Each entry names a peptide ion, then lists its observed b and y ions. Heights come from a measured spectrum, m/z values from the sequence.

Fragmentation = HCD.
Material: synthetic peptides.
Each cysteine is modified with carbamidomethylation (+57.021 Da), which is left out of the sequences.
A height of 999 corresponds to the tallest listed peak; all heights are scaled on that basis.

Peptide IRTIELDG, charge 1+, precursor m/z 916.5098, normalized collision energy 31
270.19 90 b(2)
304.15 20 y(3)
371.24 50 b(3)
484.32 30 b(4)
613.37 250 b(5)
647.32 20 y(6)
726.45 90 b(6)
803.43 20 y(7)
841.48 999 b(7)

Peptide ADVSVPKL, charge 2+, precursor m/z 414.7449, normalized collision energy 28
132.10 40 y(1)
187.07 210 b(2)
260.20 80 y(2)
286.14 50 b(3)
321.71 40 y(6)^2
357.25 999 y(3)
373.17 30 b(4)
456.32 160 y(4)
543.35 450 y(5)
642.42 210 y(6)
757.45 100 y(7)

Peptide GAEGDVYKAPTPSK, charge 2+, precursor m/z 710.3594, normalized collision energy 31
129.07 250 b(2)
147.11 260 y(1)
234.14 130 y(2)
258.11 110 b(3)
315.13 80 b(4)
331.20 999 y(3)
430.16 170 b(5)
432.25 70 y(4)
529.23 190 b(6)
529.30 290 y(5)
553.30 60 y(10)^2
581.81 260 y(11)^2
600.34 440 y(6)
646.33 519 y(12)^2
681.85 130 y(13)^2
692.29 150 b(7)
728.43 350 y(7)
820.38 60 b(8)
891.49 719 y(8)
990.56 230 y(9)
1089.52 360 b(11)
1105.59 160 y(10)
1162.61 310 y(11)
1273.61 60 b(13)
1291.65 90 y(12)

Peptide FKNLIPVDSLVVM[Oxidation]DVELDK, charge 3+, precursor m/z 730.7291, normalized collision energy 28
147.11 158 y(1)
262.14 210 y(2)
276.17 105 b(2)
375.22 175 y(3)
390.21 35 b(3)
433.20 70 y(7)^2
482.74 350 y(8)^2
503.30 140 b(4)
504.27 175 y(4)
507.78 140 b(9)^2
532.27 88 y(9)^2
564.33 53 b(10)^2
603.33 158 y(5)
613.86 53 b(11)^2
616.38 754 b(5)
718.36 421 y(6)
787.90 263 y(14)^2
812.50 35 b(7)
844.44 70 y(15)^2
865.40 719 y(7)
927.53 53 b(8)
964.47 999 y(8)
1014.56 263 b(9)
1063.53 596 y(9)
1127.65 263 b(10)
1176.62 53 y(10)
1226.71 88 b(11)
1263.65 70 y(11)
1378.68 123 y(12)

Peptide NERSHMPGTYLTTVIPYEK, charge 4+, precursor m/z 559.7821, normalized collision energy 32
147.11 110 y(1)
268.64 100 y(4)^2
276.16 120 y(2)
312.65 90 b(5)^2
325.18 20 y(5)^2
378.17 80 b(6)^2
439.22 130 y(3)
455.20 40 b(8)^2
505.73 210 b(9)^2
536.27 999 y(4)
587.26 470 b(10)^2
624.28 240 b(5)
643.80 220 b(11)^2
649.36 340 y(5)
694.32 60 b(12)^2
744.85 20 b(13)^2
748.42 160 y(6)
755.33 360 b(6)
849.47 130 y(7)
950.52 50 y(8)

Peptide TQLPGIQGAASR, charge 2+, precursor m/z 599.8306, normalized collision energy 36
175.12 30 y(1)
230.11 889 b(2)
262.15 10 y(2)
333.19 20 y(3)
343.20 70 b(3)
404.23 20 y(4)
428.74 260 y(9)^2
461.25 120 y(5)
485.28 30 y(10)^2
589.31 130 y(6)
702.39 40 y(7)
759.41 140 y(8)
856.46 999 y(9)
969.55 160 y(10)

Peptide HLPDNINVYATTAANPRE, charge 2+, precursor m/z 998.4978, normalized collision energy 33
251.15 999 b(2)
401.21 110 y(3)
463.23 30 b(4)
515.26 40 y(4)
577.27 20 b(5)
586.29 50 y(5)
657.33 50 y(6)
690.36 20 b(6)
758.38 70 y(7)
859.43 130 y(8)
873.43 20 y(16)^2
903.47 20 b(8)
930.46 180 y(9)
1093.53 380 y(10)
1192.60 140 y(11)
1306.64 280 y(12)
1419.72 60 y(13)
1533.77 150 y(14)
1648.79 20 y(15)
1745.85 579 y(16)

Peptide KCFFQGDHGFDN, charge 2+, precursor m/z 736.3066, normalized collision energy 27
133.06 50 y(1)
248.09 140 y(2)
289.13 200 b(2)
395.16 50 y(3)
436.20 90 b(3)
452.18 60 y(4)
510.72 110 b(8)^2
539.23 330 b(9)^2
583.27 70 b(4)
589.24 190 y(5)
612.77 280 b(10)^2
670.28 999 b(11)^2
672.26 80 y(11)^2
704.26 30 y(6)
711.33 80 b(5)
761.28 260 y(7)
768.35 20 b(6)
883.38 140 b(7)
889.34 60 y(8)
1020.44 160 b(8)
1036.41 170 y(9)
1077.46 70 b(9)
1183.48 250 y(10)
1224.53 20 b(10)
1343.51 170 y(11)

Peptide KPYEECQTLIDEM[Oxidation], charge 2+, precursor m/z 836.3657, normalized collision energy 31
166.05 999 y(1)
226.15 50 b(2)
295.10 230 y(2)
389.22 50 b(3)
410.12 430 y(3)
518.26 40 b(4)
518.72 80 b(8)^2
523.21 120 y(4)
575.27 50 b(9)^2
636.29 30 y(5)
647.30 80 b(5)
689.32 30 b(11)^2
807.33 70 b(6)
935.39 120 b(7)
1036.44 250 b(8)
1149.52 450 b(9)
1262.61 450 b(10)
1377.64 200 b(11)
1506.68 70 b(12)

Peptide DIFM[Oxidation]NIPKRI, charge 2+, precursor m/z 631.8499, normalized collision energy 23
229.12 120 b(2)
288.20 130 y(2)
376.19 110 b(3)
444.26 150 y(7)^2
513.35 879 y(4)
517.79 999 y(8)^2
523.22 110 b(4)
566.30 230 b(9)^2
574.34 270 y(9)^2
626.43 120 y(5)
637.27 170 b(5)
740.48 190 y(6)
750.35 360 b(6)
887.51 160 y(7)
1034.58 110 y(8)

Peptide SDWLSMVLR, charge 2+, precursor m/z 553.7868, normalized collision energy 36
175.12 140 y(1)
203.07 80 b(2)
288.20 50 y(2)
387.27 60 y(3)
389.15 130 b(3)
502.23 20 b(4)
518.31 130 y(4)
605.34 999 y(5)
718.43 559 y(6)
904.51 170 y(7)
1019.53 10 y(8)